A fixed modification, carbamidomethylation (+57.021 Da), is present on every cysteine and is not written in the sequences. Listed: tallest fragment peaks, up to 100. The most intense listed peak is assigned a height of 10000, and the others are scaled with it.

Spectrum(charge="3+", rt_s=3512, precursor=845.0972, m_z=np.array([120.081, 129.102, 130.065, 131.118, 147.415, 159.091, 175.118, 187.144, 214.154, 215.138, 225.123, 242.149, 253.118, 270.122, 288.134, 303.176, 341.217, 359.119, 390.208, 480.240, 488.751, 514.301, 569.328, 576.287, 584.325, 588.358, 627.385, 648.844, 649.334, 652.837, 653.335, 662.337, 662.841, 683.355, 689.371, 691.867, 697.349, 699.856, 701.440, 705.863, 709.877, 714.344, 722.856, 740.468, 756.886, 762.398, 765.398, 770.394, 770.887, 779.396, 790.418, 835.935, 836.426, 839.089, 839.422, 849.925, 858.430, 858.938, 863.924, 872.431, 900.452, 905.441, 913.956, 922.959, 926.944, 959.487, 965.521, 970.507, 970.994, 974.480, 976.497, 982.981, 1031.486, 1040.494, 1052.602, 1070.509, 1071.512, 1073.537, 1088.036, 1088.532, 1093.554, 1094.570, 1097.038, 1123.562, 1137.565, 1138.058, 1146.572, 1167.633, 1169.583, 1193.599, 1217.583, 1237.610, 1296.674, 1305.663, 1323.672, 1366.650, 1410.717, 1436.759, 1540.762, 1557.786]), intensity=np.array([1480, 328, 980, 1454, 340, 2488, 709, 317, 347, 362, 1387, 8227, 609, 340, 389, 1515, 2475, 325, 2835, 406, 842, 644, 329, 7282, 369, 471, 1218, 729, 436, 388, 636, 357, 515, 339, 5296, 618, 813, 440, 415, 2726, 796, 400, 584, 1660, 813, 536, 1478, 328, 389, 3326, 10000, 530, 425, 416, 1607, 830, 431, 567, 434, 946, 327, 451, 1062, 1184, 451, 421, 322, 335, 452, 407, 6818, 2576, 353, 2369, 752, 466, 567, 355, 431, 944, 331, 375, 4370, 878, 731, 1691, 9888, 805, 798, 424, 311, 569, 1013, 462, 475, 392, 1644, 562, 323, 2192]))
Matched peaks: y1 +R at 175.118; y3 +GA at 303.176; y4 +S at 390.208; y5 +W at 576.287; y6 +I at 689.371; y7 +T at 790.418; y8 +W at 976.497; y8²⁺ at 488.751; y9 +F at 1123.562; y10 +N at 1237.610; y11 +E at 1366.650; y16²⁺ at 982.981; y17²⁺ +D at 1040.494; y18²⁺ +L at 1097.038; y19²⁺ +V at 1146.572; b2 +LQ at 242.149; b3 +V at 341.217; b5 +LD at 569.328; b9 at 1052.602; b10 +D at 1167.633; b10²⁺ at 584.325; b11 +E at 1296.674; b11²⁺ at 648.844; b12 +N at 1410.717; b12²⁺ at 705.863; b13 +F at 1557.786; b13²⁺ at 779.396; b14²⁺ +W at 872.431; b15²⁺ +T at 922.959; y8-NH3²⁺ at 480.240; y17-H2O²⁺ at 1031.486; y18-H2O²⁺ at 1088.036; y18-NH3²⁺ at 1088.532; y19-H2O²⁺ at 1137.565; y19-NH3²⁺ at 1138.058; b2-NH3 at 225.123; b12-NH3²⁺ at 697.349; b13-NH3 at 1540.762; b13-H2O²⁺ at 770.394; b13-NH3²⁺ at 770.887; b14-NH3²⁺ at 863.924; b15-H2O²⁺ at 913.956; b16-NH3²⁺ at 970.994; a2 at 214.154; p-H2O³⁺ at 839.089; p-NH3³⁺ at 839.422; int. TI-CO at 187.144; int. TI at 215.138; int. WT-H2O at 270.122; int. WT at 288.134; int. DEN at 359.119; imm F at 120.081; imm W at 159.091
Leading candidate: LQVLDLRDVDENFWTIWSGAR - very strong
Formula: C115H173N31O34
Matched intensity: 79%

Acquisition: Experimental condition: run type: standard. Ions fragmented via HCD. The sample consists of synthetic peptides.